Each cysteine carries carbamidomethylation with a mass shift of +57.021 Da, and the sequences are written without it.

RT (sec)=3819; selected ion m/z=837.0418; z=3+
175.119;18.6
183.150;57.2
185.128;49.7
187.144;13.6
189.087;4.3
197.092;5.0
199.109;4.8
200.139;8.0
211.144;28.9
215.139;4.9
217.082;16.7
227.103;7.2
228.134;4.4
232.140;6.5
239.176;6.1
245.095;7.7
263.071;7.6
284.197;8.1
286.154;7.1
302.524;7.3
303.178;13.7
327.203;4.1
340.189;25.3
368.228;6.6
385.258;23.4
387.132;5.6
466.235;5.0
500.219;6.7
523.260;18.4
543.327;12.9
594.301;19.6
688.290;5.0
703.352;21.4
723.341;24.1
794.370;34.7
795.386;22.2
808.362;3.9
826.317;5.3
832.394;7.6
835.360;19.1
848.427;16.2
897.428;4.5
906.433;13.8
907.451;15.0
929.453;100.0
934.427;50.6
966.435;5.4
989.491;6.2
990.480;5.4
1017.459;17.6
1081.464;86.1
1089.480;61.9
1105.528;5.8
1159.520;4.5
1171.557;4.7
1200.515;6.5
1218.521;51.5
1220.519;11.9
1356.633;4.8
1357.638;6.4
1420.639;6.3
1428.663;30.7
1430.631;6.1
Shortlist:
- DGTEREFVM(ox)PLECPECGTPLR (prob. 99%)
Molecular formula: C104H165N29O37S3
Calculated mass: 2508.1083 Da
Precursor mass error: -1.9 ppm
Matched intensity: 64%
Cleavages seen: 12 of 20
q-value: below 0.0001
Precursor neutral mass: 2508.104 Da
Fragment matches:
175.12: y1
385.26: y3
543.33: y5
703.35: y6
832.39: y7
929.45: y8
1089.48: y9
1218.52: y10
1428.66: y12
688.29: b6
835.36: b7
934.43: b8
1081.46: b9
1420.64: b12
368.23: y3-NH3
1200.52: y10-H2O
1017.46: b9-CH4SO
906.43: a8
183.15: internal-PL-CO
199.11: internal-TP
211.14: internal-PL
227.10: internal-PE
245.10: internal-M(ox)P
286.15: internal-ER
340.19: internal-PLE
387.13: internal-ECP
500.22: internal-PLEC
Another precursor seems to contribute: IAVPNKGSLSETAADM(ox)LAEAGYAGR [z=3] - b2 185.13, y2 232.14, b3 284.20, y3 303.18, y5 523.26, y6 594.30, y7 723.34

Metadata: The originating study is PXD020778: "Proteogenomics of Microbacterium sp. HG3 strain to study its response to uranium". In terms of species, the sample is from Microbacterium sp. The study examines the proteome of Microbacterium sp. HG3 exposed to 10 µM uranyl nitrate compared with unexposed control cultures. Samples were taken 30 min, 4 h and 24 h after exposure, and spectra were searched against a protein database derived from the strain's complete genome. Sample details: strain: HG3. The proteins were cleaved with trypsin. What were the spectra measured on? Q Exactive HF.